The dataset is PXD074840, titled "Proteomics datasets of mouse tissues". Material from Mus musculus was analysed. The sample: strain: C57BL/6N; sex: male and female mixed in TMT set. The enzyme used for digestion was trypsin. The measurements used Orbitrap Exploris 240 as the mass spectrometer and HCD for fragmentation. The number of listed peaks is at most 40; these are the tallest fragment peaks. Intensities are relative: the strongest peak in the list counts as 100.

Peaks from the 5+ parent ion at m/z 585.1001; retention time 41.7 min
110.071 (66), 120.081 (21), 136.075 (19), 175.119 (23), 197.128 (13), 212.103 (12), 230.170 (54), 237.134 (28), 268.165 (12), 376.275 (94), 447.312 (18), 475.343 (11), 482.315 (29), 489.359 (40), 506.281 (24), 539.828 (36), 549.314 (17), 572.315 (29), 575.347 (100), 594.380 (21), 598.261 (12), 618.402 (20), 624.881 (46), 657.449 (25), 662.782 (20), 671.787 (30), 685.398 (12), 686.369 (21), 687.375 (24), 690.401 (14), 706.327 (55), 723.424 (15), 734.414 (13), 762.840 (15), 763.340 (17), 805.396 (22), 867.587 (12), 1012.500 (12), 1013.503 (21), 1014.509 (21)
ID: VHTVRDEEC[+57.0215]SELSMVADK[+229.1629]TEK[+229.1629] [0.90]
Elemental formula: C116[13C]8H207N31[15N]2O43S2
Calculated monoisotopic mass: 2920.4676 Da
Explained intensity: 51%
Cleavages seen: 8 of 20
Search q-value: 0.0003
Observed mass: 2920.464 Da
Peaks accounted for:
110.071 66 immonium H
120.081 21 ?
136.075 19 ?
175.119 23 ?
197.128 13 ?
212.103 12 ?
230.170 54 intact tag
237.134 28 b2
268.165 12 ?
376.275 94 y1
447.312 18 ?
475.343 11 ?
482.315 29 y4(2+)
489.359 40 ?
506.281 24 ?
539.828 36 y5(2+)
549.314 17 ?
572.315 29 ?
575.347 100 y6(2+)
594.380 21 ?
598.261 12 b10-H2O(2+)
618.402 20 ?
624.881 46 y7(2+)
657.449 25 ?
662.782 20 b11-H2O(2+)
671.787 30 b11(2+)
685.398 12 ?
686.369 21 ?
687.375 24 ?
690.401 14 y8(2+)
706.327 55 ?
723.424 15 ?
734.414 13 ?
762.840 15 b13-H2O(2+)
763.340 17 b13-H2O(2+)+i
805.396 22 ?
867.587 12 ?
1012.500 12 ?
1013.503 21 ?
1014.509 21 ?